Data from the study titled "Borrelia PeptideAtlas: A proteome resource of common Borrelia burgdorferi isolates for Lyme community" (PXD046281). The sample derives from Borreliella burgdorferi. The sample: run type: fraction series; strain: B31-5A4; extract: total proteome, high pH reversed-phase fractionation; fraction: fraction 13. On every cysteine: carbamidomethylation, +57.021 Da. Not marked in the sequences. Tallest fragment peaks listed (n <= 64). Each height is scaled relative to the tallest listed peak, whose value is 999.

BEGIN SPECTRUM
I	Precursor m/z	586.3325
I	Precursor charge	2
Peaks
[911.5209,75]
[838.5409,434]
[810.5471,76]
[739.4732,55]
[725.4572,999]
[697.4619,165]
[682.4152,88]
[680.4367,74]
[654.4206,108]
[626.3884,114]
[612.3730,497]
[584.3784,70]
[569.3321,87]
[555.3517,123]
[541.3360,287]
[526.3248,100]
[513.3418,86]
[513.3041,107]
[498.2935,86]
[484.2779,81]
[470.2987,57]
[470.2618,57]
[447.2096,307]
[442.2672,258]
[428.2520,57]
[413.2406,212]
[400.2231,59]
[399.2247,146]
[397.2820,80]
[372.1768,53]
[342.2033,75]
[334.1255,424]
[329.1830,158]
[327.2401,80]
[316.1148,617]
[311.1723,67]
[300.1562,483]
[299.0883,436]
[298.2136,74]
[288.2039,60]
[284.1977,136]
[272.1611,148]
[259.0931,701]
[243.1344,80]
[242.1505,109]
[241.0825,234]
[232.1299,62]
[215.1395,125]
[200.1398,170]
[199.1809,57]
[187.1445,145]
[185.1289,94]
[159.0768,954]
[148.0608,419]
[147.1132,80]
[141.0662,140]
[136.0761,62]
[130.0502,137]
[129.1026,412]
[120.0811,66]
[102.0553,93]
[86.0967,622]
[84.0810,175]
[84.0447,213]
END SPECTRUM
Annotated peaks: y1 +E = 148.0608 | y4 +EGL = 447.2096 | b5 = 513.3041 | b6 +V = 612.3730 | b7 +L = 725.4572 | b9 +EG = 911.5209 | y1-18 = 130.0502 | y2-18 = 243.1344 | y3-18 = 300.1562 | a6 = 584.3784 | a7 = 697.4619 | internal VLE = 342.2033 | internal VLEG = 399.2247 | internal GKN[+0.9840]V = 400.2231 | internal LEGL = 413.2406 | internal KN[+0.9840]VV = 442.2672 | E-18 immonium = 84.0447 | K-17 immonium = 84.0810 | L/I immonium = 86.0967 | E immonium = 102.0553
Suggested sequence: IGKN[+0.9840]VVLEGLE, confident, 99%
PTMs: deamidation on N4 | Bond coverage: 5 of 10 | Observed mass: 1170.650 Da | Order not shown by the fragments: I1-V5, E8-G9